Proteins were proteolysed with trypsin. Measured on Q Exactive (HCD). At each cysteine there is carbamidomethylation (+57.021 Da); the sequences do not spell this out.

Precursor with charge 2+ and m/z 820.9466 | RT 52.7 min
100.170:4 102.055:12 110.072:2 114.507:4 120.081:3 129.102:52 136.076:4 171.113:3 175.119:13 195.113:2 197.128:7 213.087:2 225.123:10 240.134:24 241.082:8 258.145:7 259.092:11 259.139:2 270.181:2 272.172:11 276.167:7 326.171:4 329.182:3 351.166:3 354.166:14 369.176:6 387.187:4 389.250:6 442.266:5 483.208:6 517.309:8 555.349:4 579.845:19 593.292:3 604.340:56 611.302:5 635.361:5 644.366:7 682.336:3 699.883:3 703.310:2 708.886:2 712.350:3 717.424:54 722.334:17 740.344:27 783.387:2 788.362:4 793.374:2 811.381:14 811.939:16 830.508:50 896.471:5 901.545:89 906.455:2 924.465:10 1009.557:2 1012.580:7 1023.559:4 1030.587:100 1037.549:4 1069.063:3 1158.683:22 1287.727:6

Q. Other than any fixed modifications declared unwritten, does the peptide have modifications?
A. Yes. On the peptide: cyclisation to pyroglutamate on the N-terminus.

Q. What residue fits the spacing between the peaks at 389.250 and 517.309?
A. With a residue mass of 128.059, glutamine (Q) matches the gap of 128.059.

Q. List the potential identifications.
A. [-17.0265]-QLEEKEALISQLTR
Confidence in the match: 99%

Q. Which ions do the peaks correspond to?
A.
  102.06 Imm-E
  175.12 y1
  197.13 a2
  225.12 b2
  240.13 EK-H2O internal
  241.08 EE-H2O internal
  258.15 EK internal
  259.09 EE internal
  259.14 y2-NH3
  276.17 y2
  326.17 a3
  329.18 KEA internal
  354.17 b3
  369.18 EEK-H2O internal
  387.19 EEK internal
  389.25 y3
  442.27 KEAL internal
  483.21 b4
  517.31 y4
  579.85 y10(2+)
  593.29 b5-H2O
  604.34 y5
  611.30 b5
  635.36 y11-H2O(2+)
  644.37 y11(2+)
  699.88 y12-H2O(2+)
  708.89 y12(2+)
  712.35 a6
  717.42 y6
  722.33 b6-H2O
  740.34 b6
  783.39 a7
  793.37 b7-H2O
  811.38 b7
  811.94 precursor-H2O(2+)
  830.51 y7
  896.47 a8
  901.55 y8
  906.46 b8-H2O
  924.47 b8
  1009.56 a9
  1012.58 y9-H2O
  1030.59 y9
  1037.55 b9
  1158.68 y10
  1287.73 y11

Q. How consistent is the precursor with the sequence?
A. The calculated m/z comes out at 820.9463, for an error of +0.3 ppm.

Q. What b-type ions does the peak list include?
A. b2, b3, b4, b5, b6, b7, b8 and b9.

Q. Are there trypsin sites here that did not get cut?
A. 1 skipped, after K5.